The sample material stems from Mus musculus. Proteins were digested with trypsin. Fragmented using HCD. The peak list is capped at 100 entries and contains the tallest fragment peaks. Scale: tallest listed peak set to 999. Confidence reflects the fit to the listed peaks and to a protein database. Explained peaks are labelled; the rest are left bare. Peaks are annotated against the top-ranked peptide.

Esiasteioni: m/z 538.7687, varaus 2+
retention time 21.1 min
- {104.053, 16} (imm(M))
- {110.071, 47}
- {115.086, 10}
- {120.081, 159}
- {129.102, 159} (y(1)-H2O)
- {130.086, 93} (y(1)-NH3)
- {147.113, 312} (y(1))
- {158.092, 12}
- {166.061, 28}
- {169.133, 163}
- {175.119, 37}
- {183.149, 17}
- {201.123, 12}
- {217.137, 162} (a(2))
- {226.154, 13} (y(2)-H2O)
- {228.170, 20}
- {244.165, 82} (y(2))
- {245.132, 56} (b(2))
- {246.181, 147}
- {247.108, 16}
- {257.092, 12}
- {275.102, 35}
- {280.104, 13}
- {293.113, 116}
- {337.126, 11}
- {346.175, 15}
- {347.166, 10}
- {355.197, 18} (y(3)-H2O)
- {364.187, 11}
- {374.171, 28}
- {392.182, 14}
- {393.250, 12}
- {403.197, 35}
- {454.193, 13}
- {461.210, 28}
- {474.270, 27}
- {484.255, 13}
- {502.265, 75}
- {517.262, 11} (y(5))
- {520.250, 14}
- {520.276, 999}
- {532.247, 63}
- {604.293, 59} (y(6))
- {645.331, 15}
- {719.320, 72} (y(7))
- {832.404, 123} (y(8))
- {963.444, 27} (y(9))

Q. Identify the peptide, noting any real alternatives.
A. LMLDSGSEPK (confident, 99%)

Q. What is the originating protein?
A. Alpha-1B-glycoprotein (A1bg, Q19LI2), residues 21 to 30 (not unique: other genes encoding it, 1).

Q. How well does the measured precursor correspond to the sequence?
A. Calc. m/z 538.7683, error +0.8 ppm.

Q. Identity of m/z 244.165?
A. You are looking at y(2) at m/z 244.165, which corresponds to the last 2 residues (PK), charge 1+.

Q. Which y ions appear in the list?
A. y1, y2, y5, y6, y7, y8 and y9.